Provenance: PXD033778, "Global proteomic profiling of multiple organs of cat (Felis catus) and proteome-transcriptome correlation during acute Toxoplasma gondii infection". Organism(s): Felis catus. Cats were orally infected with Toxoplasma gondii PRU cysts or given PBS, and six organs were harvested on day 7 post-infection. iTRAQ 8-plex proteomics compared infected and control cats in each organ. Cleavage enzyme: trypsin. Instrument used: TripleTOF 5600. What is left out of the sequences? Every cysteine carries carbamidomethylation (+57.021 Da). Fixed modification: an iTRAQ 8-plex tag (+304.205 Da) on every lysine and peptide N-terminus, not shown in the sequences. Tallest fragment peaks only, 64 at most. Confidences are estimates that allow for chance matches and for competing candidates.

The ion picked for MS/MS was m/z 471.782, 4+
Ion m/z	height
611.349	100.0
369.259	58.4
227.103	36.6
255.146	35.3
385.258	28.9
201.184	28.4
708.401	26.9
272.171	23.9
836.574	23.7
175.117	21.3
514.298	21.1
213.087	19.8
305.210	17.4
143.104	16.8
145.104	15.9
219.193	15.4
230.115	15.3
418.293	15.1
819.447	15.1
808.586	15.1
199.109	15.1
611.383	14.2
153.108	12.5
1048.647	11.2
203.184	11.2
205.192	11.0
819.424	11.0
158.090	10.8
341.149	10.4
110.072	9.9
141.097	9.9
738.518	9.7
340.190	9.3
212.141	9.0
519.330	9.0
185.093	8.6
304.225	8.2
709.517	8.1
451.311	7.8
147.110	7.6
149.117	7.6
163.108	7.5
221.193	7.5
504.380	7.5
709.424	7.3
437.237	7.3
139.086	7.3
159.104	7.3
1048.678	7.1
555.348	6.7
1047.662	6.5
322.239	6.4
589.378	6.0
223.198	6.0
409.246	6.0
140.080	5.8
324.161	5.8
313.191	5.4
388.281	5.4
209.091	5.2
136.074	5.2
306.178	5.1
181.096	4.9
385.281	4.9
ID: KVPDQPPELPR (very strong, 99%)
Modifications: only the fixed ones | Calculated mass: 1883.1090 Da | Matched intensity: 57% | Backbone bonds with an ion: 9 of 10 | Source protein: Nucleobindin-1 (NUCB1, A0ABI8A8I7) | Taxon: Felis catus | Neutral mass: 1883.099 Da
Interpreted peaks: 158.090 (y1-NH3), 175.117 (y1), 185.093 (int PD-CO), 199.109 (int PE-CO), 209.091 (int PE-H2O), 213.087 (int PD), 227.103 (int PE), 255.146 (y2-NH3), 272.171 (y2), 305.210 (intact tag), 306.178 (y5^2), 369.259 (b1^2), 385.258 (y3), 437.237 (int PPEL), 514.298 (y4), 611.349 (y5), 708.401 (y6), 709.517 (a1), 808.586 (a2), 819.447 (y7-NH3), 836.574 (b2), 1048.647 (b4)